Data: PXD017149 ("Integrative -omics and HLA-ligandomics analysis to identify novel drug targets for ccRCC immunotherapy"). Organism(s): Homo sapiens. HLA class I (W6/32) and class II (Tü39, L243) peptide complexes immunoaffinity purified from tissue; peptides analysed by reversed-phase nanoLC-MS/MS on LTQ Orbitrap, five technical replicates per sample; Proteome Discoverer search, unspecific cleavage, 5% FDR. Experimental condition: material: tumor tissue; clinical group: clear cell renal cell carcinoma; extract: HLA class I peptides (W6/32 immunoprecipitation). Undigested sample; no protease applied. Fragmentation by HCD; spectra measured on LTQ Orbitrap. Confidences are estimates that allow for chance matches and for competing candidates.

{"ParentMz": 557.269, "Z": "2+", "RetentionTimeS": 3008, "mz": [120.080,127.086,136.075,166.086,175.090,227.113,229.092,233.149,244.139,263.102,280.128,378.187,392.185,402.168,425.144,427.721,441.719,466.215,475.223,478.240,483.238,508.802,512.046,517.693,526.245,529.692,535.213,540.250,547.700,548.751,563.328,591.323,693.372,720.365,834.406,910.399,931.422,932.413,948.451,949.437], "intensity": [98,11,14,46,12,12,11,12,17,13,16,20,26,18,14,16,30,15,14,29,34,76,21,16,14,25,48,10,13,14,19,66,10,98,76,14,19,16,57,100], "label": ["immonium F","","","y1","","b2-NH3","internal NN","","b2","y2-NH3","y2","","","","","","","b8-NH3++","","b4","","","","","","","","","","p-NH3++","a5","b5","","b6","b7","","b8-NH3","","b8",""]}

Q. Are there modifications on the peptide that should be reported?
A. Modifications to report: none.

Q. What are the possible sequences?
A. SRFSLENNF
Confidence in the match: 99%

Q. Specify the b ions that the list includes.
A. b2, b4, b5, b6, b7 and b8.

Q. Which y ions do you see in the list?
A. y1 and y2.